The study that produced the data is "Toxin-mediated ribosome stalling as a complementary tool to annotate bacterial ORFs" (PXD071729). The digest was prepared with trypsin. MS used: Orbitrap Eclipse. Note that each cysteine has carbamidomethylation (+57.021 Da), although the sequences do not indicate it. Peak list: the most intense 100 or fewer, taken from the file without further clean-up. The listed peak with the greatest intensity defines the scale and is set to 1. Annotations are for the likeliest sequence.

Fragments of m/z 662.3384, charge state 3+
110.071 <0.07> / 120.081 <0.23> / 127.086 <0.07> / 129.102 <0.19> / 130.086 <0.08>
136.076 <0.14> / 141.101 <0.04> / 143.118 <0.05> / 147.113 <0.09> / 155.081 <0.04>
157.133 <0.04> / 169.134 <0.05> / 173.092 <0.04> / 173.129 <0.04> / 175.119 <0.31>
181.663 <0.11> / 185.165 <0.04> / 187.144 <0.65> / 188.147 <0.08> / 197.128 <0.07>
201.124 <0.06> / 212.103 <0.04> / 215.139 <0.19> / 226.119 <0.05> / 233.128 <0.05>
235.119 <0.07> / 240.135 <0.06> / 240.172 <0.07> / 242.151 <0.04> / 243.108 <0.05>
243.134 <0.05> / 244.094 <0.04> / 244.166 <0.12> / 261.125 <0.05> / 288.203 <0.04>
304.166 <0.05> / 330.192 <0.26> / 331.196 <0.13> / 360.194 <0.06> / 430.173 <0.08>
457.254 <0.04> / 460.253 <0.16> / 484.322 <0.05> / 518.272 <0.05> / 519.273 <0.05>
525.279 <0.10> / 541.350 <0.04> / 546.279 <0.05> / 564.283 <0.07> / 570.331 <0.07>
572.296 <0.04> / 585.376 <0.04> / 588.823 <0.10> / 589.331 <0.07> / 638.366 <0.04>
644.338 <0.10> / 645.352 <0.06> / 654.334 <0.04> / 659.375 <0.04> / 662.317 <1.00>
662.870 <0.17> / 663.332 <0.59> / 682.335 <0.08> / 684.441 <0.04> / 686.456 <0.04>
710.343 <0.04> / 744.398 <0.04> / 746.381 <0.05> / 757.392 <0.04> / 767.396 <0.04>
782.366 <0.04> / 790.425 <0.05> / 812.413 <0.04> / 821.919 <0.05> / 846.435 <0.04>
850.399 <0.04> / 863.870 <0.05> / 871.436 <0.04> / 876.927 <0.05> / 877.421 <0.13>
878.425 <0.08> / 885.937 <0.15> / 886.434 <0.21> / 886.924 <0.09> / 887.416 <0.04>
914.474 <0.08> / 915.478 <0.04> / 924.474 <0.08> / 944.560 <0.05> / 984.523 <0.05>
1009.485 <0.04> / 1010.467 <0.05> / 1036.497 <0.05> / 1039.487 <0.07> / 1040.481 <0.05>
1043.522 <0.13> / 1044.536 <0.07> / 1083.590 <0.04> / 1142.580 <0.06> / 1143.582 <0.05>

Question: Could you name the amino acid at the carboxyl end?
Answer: Lysine (K)

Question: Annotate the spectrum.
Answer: 147.113 is y1; 244.166 is y2; 525.279 is y5; 638.366 is y6; 914.474 is y8; 1043.522 is y9; 1142.580 is y10; 885.937 is y15(2+); 215.139 is b2; 129.102 is y1-H2O; 130.086 is y1-NH3; 226.119 is y4-NH3(2+); 812.413 is y14-H2O(2+); 876.927 is y15-H2O(2+); 877.421 is y15-NH3(2+); 197.128 is b2-H2O; 924.474 is b8-H2O; 187.144 is a2; 110.071 is immonium H; 120.081 is immonium F; 188.147 is a2+i; 886.434 is y15(2+)+i; 915.478 is y8+i; 1143.582 is y10+i

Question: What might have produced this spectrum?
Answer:
* TLEENQKVEFEIGHSPK [firm]

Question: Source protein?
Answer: Probable cold shock protein A (cspA, P9WP75), residues 41 to 57.